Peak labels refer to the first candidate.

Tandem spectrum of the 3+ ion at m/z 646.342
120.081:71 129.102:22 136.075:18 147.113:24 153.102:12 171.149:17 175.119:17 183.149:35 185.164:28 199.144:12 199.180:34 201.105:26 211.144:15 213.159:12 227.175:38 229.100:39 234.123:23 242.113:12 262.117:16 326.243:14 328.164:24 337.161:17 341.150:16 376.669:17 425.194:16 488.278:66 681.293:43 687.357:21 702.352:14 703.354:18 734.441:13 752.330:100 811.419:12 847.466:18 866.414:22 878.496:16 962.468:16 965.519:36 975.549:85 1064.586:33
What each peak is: 147.11 [y1] | 734.44 [y6] | 878.50 [y8] | 975.55 [y9] | 488.28 [y9^2+] | 337.16 [b3] | 681.29 [b6] | 341.15 [b6^2+] | 752.33 [b7] | 376.67 [b7^2+] | 425.19 [b8^2+] | 962.47 [b9] | 129.10 [y1-H2O] | 183.15 [PI-CO internal] | 211.14 [PI internal] | 242.11 [PGS internal] | 136.08 [immonium Y]
Candidate peptides:
1. [Carbamyl]-GHVTQDAPIPGSPLYTIK (90%)
Mods: carbamylation on the N-terminus | Calculated mass: 1936.0054 Da | Share of listed intensity explained: 49% | Cleavages seen: 8 of 17 | Residues the ladder does not order: G1-V3, T4-D6, G11-S12, P13-I17

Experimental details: The specimen is from Homo sapiens. Conditions of this sample: material: cell line; strain: 59M. Peptides were generated by digestion with trypsin. Fragmentation was done with HCD.